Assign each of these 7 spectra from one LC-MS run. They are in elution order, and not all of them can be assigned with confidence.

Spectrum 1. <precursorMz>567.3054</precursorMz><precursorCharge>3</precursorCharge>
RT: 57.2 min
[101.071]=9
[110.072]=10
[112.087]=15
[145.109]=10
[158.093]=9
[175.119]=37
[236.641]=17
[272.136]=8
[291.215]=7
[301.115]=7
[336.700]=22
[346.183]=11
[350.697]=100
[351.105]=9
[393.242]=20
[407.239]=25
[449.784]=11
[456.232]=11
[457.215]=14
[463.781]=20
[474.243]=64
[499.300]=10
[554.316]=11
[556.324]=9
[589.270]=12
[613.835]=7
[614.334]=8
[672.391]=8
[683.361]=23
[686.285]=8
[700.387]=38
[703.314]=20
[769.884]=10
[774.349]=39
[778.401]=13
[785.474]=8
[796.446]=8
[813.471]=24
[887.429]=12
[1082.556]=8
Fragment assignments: 175.12 -> y(1), 346.18 -> y(3), 474.24 -> y(4), 589.27 -> y(5), 703.31 -> y(6), 774.35 -> y(7), 887.43 -> y(8), 236.64 -> b(3)++, 700.39 -> b(5), 350.70 -> b(5)++, 813.47 -> b(6), 407.24 -> b(6)++, 463.78 -> b(7)++, 499.30 -> b(8)++, 556.32 -> b(9)++, 613.84 -> b(10)++, 158.09 -> y(1)-NH3, 272.14 -> y(2)-NH3, 456.23 -> y(4)-H2O, 457.22 -> y(4)-NH3, 686.29 -> y(6)-NH3, 554.32 -> b(4)-NH3, 683.36 -> b(5)-NH3, 796.45 -> b(6)-NH3, 672.39 -> a(5), 785.47 -> a(6), 301.12 -> internal AND, 101.07 -> imm(Q), 112.09 -> imm(R-NH3), 145.11 -> intact tag, 614.33 -> b(10)++ M+1
Candidates, best first:
- (itraq4)-NGRVEIIANDQGNR (prob. 99%)
Explained intensity: 84%
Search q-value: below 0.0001
Protein match: Endoplasmic reticulum chaperone BiP (Hspa5, P20029)
Measured neutral mass: 1698.894 Da

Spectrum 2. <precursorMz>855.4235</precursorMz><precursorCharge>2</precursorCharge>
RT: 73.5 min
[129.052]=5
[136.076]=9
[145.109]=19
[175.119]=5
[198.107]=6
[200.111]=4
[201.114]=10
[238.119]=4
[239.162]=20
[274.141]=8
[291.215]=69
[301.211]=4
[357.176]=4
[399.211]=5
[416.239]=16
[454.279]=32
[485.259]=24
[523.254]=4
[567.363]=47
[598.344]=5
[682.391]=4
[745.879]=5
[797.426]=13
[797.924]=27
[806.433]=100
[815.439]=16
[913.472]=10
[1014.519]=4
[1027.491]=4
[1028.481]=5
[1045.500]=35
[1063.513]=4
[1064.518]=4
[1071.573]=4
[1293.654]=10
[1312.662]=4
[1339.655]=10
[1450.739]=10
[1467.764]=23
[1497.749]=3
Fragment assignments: 291.22 -> y(1), 454.28 -> y(2), 567.36 -> y(3), 682.39 -> y(4), 913.47 -> y(7), 1014.52 -> y(8), 301.21 -> b(1), 416.24 -> b(2), 399.21 -> b(2)-NH3, 485.26 -> b(3)-H3PO4, 598.34 -> b(4)-H3PO4, 1045.50 -> b(9)-H3PO4, 523.25 -> b(9)-H3PO4++, 806.43 -> p-H3PO4++, 136.08 -> imm(Y), 145.11 -> intact tag
Candidates, best first:
- (itraq4)-RDS(ph)LTGSSDLYK(itraq4) (prob. 98%)
Explained intensity: 65%
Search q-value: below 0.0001
Protein match: Pumilio homolog 1 (Pum1, Q80U78)
Measured neutral mass: 1708.832 Da

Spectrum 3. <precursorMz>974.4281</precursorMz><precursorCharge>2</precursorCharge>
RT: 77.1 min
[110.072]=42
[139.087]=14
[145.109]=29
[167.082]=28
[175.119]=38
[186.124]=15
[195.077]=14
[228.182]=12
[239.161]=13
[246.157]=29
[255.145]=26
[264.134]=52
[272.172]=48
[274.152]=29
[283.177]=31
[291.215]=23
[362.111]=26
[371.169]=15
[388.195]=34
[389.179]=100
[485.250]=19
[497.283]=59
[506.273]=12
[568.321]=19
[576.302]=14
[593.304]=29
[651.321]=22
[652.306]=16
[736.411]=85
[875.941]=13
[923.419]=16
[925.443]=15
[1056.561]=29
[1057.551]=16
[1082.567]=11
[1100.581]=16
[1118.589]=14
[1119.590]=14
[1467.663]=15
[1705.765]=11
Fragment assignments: 175.12 -> y(1), 506.27 -> y(4), 593.30 -> y(5), 923.42 -> y(9), 246.16 -> b(1), 1467.66 -> y(15)-H3PO4, 925.44 -> p-H3PO4++, 110.07 -> imm(H), 145.11 -> intact tag
Candidates, best first:
- (itraq4)-THSTSS(ph)SIGSGESPFSR (prob. 20%)
- (itraq4)-THSTS(ph)SSIGSGESPFSR (prob. 20%)
- (itraq4)-THS(ph)TSSSIGSGESPFSR (prob. 20%)
- (itraq4)-THST(ph)SSSIGSGESPFSR (prob. 15%)
The peaks do not settle the modification site.
Measured neutral mass: 1946.842 Da

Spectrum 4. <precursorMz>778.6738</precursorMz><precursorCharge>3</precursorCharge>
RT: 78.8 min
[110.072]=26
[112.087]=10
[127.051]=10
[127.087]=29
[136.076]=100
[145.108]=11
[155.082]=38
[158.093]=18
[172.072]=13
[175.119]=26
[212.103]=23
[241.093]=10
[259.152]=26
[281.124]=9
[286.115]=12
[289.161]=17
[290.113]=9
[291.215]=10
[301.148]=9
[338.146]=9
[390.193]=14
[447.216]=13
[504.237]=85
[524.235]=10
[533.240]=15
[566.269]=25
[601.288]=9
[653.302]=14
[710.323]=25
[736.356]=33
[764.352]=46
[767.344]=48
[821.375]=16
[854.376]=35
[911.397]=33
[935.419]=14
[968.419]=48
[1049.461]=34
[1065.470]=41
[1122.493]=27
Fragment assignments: 175.12 -> y(1), 289.16 -> y(3), 566.27 -> y(6), 653.30 -> y(7), 710.32 -> y(8), 767.34 -> y(9), 854.38 -> y(10), 911.40 -> y(11), 968.42 -> y(12), 1065.47 -> y(13), 533.24 -> y(13)++, 1122.49 -> y(14), 259.15 -> b(1), 390.19 -> b(2), 447.22 -> b(3), 504.24 -> b(4), 601.29 -> b(5), 764.35 -> b(6), 821.38 -> b(7), 935.42 -> b(9), 1049.46 -> b(10), 158.09 -> y(1)-NH3, 524.24 -> y(13)-H2O++, 736.36 -> a(6), 127.09 -> internal GP-CO, 155.08 -> internal GP, 172.07 -> internal GN, 212.10 -> internal GGP, 286.12 -> internal GGGN, 112.09 -> imm(R-NH3), 136.08 -> imm(Y), 145.11 -> intact tag
Candidates, best first:
- (itraq4)-NMGGPYGGGNYGPGGSGGSGGYGGR (prob. 99%)
Explained intensity: 91%
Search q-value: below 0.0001
Protein match: Heterogeneous nuclear ribonucleoproteins A2/B1 (Hnrnpa2b1, O88569)
Measured neutral mass: 2333.000 Da

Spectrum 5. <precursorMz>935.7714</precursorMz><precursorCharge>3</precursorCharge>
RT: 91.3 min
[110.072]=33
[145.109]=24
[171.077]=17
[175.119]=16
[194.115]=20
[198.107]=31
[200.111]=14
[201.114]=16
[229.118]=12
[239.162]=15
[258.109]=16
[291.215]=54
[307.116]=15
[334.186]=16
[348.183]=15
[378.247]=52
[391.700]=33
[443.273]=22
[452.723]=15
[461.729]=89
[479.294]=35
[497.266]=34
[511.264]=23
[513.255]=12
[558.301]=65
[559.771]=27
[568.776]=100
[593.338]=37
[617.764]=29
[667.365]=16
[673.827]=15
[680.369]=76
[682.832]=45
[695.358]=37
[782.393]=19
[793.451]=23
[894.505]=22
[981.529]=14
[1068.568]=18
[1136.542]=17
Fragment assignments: 291.22 -> y(1), 378.25 -> y(2), 479.29 -> y(3), 593.34 -> y(4), 680.37 -> y(5), 793.45 -> y(6), 894.51 -> y(7), 981.53 -> y(8), 1068.57 -> y(9), 443.27 -> b(3), 558.30 -> b(4), 695.36 -> b(5), 348.18 -> b(5)++, 782.39 -> b(6), 391.70 -> b(6)++, 617.76 -> b(10)++, 461.73 -> b(8)-H3PO4++, 511.26 -> b(9)-H3PO4++, 1136.54 -> b(10)-H3PO4, 568.78 -> b(10)-H3PO4++, 682.83 -> b(12)-H3PO4++, 667.37 -> a(5), 229.12 -> internal DL, 110.07 -> imm(H), 145.11 -> intact tag
Candidates, best first:
- (itraq4)-GLQDHSAS(ph)VDLDSSTSSTLSNTSK(itraq4) (prob. 99%)
Explained intensity: 77%
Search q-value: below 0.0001
Protein match: TBC1 domain family member 1 (Tbc1d1, Q60949)
Measured neutral mass: 2804.292 Da

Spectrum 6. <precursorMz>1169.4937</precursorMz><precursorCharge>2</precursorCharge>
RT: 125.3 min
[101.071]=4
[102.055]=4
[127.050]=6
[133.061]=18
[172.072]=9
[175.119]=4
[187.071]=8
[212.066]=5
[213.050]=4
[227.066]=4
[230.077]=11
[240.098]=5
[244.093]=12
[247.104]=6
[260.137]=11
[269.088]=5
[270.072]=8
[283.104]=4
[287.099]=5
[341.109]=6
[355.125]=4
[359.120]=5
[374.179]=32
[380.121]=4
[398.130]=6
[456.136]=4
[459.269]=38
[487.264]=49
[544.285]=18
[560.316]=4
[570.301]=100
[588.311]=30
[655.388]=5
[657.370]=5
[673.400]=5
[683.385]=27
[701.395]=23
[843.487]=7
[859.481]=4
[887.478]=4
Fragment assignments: 133.06 -> y(1), 247.10 -> y(2), 260.14 -> b(1), 374.18 -> b(2), 487.26 -> b(3), 588.31 -> b(4), 701.40 -> b(5), 887.48 -> b(6), 230.08 -> y(2)-NH3, 287.10 -> y(3)-NH3, 570.30 -> b(4)-H2O, 683.39 -> b(5)-H2O, 459.27 -> a(3), 560.32 -> a(4), 673.40 -> a(5), 859.48 -> a(6), 172.07 -> internal GN, 187.07 -> internal GE, 244.09 -> internal DQ, 359.12 -> internal QDD, 101.07 -> imm(Q), 102.06 -> imm(E)
Candidates, best first:
- (itraq4)-DNLTLWTSDQQDDDGGEGNN (prob. 90%)
Explained intensity: 80%
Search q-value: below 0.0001
Protein match: 14-3-3 protein gamma (Ywhag, P61982)
Measured neutral mass: 2336.973 Da

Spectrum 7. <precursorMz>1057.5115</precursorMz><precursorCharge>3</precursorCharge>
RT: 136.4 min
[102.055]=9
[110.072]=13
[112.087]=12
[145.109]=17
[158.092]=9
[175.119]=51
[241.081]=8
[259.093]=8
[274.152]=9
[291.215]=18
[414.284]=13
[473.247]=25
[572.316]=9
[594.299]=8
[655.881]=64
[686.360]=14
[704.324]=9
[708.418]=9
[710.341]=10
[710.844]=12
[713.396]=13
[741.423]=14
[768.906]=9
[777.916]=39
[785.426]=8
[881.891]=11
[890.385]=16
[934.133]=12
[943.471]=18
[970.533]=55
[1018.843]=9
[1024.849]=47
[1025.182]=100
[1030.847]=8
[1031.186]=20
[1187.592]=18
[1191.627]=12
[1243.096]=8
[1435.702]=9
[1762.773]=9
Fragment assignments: 175.12 -> y(1), 970.53 -> y(9), 655.88 -> y(12)++, 713.40 -> y(13)++, 777.92 -> y(14)++, 274.15 -> b(1), 473.25 -> b(3), 572.32 -> b(4), 686.36 -> b(5), 785.43 -> b(6), 1187.59 -> b(9), 594.30 -> b(9)++, 158.09 -> y(1)-NH3, 768.91 -> y(14)-H2O++, 943.47 -> y(17)-H3PO4++, 1762.77 -> b(14)-H3PO4, 881.89 -> b(14)-H3PO4++, 1024.85 -> p-H3PO4+++, 102.06 -> imm(E), 112.09 -> imm(R-NH3), 145.11 -> intact tag, 1025.18 -> p-H3PO4+++ M+1
Candidates, best first:
- (itraq4)-EAQVNVRMDS(ph)FDEDLARPSGLLAQER (prob. 90%)
Explained intensity: 73%
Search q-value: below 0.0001
Protein match: Thyroid hormone receptor-associated protein 3 (Thrap3, Q569Z6)
Measured neutral mass: 3169.513 Da

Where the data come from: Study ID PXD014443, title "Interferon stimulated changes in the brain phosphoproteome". The sample was prepared from Mus musculus. Recorded for this sample: material: primary astrocytes; extract: singly phosphorylated peptides; fraction: 2. The digest was prepared with trypsin. These spectra were measured on Q Exactive.